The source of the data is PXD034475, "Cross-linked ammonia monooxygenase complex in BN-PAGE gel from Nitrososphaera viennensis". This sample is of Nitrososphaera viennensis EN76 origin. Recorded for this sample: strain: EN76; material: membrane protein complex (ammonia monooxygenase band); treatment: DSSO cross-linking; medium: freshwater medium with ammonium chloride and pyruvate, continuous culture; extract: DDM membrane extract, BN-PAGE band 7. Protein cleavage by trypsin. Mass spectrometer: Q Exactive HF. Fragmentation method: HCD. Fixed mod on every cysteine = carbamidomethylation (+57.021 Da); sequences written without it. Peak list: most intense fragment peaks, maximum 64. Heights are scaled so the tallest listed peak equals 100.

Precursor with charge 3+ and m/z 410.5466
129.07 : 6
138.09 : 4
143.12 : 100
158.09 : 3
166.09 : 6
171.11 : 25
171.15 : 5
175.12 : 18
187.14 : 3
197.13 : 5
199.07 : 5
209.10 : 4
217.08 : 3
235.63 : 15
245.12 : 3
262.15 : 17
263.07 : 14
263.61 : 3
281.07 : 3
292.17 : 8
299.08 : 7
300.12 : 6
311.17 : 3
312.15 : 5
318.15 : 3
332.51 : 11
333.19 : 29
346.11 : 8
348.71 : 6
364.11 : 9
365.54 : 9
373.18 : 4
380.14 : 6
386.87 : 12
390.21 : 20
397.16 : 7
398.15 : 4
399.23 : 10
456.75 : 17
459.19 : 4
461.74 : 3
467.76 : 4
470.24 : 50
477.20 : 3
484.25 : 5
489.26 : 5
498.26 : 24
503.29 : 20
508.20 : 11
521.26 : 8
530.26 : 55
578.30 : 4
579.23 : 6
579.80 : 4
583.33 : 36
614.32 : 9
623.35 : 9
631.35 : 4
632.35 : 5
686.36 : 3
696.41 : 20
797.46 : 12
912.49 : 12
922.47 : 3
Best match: AVM[Oxidation]DTLLHASR
Estimated probability: 0.99
PTMs: oxidation on M3 | Explained intensity: 72% | Bonds covered: 10 of 10 | From protein: Tritrans,polycis-undecaprenyl-diphosphate synthase (geranylgeranyl-diphosphate specific) (uppS, A0A060HKY1) | Residues: 23-33 | Neutral mass: 1228.618 Da | Residues whose order the peaks leave open: none
Annotation: y_1 175.12, y_2 262.15, y_3 333.19, y_4 470.24, y_4(2+) 235.63, y_5 583.33, y_5(2+) 292.17, y_6 696.41, y_6(2+) 348.71, y_7 797.46, y_7(2+) 399.23, y_8 912.49, y_8(2+) 456.75, y_9(2+) 530.26, y_10(2+) 579.80, y_10(3+) 386.87, b_2 171.11, b_3 318.15, y_1-NH3 158.09, y_2-NH3 245.12, y_9-CH4SO(2+) 498.26, y_9-H2O(2+) 521.26, a_2 143.12, internal DT-H2O 199.07, internal HA 209.10, internal DT 217.08, internal M[Oxidation]D 263.07, internal M[Oxidation]DT-H2O 346.11, internal M[Oxidation]DT 364.11, internal M[Oxidation]DTL 477.20